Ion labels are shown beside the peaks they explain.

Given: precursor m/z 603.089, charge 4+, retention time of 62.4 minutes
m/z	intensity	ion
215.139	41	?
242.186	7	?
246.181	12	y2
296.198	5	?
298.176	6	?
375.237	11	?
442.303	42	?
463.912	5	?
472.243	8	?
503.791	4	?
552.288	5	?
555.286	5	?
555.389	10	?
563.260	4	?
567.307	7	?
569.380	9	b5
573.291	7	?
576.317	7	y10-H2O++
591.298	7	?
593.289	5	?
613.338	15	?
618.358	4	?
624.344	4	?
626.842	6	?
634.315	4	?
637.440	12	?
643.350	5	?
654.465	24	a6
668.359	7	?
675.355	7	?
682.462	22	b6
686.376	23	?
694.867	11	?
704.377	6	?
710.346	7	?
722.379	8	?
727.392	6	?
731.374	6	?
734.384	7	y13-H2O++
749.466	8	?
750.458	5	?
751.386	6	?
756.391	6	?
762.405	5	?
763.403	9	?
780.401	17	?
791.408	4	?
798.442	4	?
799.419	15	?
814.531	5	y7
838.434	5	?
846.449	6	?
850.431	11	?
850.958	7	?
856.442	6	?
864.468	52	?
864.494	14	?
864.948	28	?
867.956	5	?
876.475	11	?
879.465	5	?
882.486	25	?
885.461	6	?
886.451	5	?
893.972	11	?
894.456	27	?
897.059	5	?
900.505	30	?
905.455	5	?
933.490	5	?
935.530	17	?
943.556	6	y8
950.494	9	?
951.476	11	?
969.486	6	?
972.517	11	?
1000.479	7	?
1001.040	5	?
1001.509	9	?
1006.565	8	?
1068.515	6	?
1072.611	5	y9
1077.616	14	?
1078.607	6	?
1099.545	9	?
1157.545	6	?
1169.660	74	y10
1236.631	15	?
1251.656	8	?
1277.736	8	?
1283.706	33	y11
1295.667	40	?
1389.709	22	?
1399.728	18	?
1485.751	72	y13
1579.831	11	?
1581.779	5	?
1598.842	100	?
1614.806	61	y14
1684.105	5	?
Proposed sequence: KKIQAILESDNPEEALRDLVK (90%)
Chemical formula: C105H181N29O35 | Calculated mass: 2408.3275 Da | Intensity explained: 25% | Backbone bonds with an ion: 10 of 20 | From protein: Uncharacterized protein (CAALFM_C207000WA, A0A1D8PHS4) | Position in protein: 180-200 | Taxon: Candida albicans | Stretches of unproven order: K1-A5, S9-D10, A15-L19, V20-K21

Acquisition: Species sampled: Candida albicans. Digestion: trypsin. Analysis was carried out on Q Exactive.